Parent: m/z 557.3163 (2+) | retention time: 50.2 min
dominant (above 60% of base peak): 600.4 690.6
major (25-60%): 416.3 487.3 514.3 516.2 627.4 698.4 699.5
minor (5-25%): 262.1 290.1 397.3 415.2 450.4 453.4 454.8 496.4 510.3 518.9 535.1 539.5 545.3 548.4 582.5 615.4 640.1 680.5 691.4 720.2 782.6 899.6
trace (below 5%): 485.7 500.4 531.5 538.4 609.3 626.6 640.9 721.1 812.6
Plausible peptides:
1. DVSLVIAPGSR (0.99)
Modified residues: none; Chemical formula: C48H84N14O16; Matched intensity: 56%; Cleavages seen: 7 of 10; Source protein: Aconitate hydratase (Citrate hydro-lyase) (acnB, Q18A28); Location: 320-330; Species: Clostridioides difficile; Neutral mass: 1112.618 Da; Residues whose order the peaks leave open: D1-V2, P8-G9, S10-R11
Annotation:
262.1	y2
397.3	b4-H2O
415.2	b4
416.3	y4
450.4	y9++
487.3	y5
496.4	b5-H2O
514.3	b5
548.4	prec-H2O++
582.5	y6-H2O
600.4	y6
627.4	b6
680.5	b7-H2O
698.4	b7
699.5	y7
812.6	y8
899.6	y9

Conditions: Sample organism: Clostridioides difficile 630. Conditions of this sample: strain: 630Δerm; material: cells; extract: cytosolic protein fraction; medium: brain heart infusion (BHI) complex medium; time: late exponential phase; internal standard: 15N-labelled cells grown on 15N-CDCM. Enzyme used for proteolysis: trypsin. Acquisition: CID on LTQ Orbitrap Velos. Fragment tolerance: 0.5 m/z.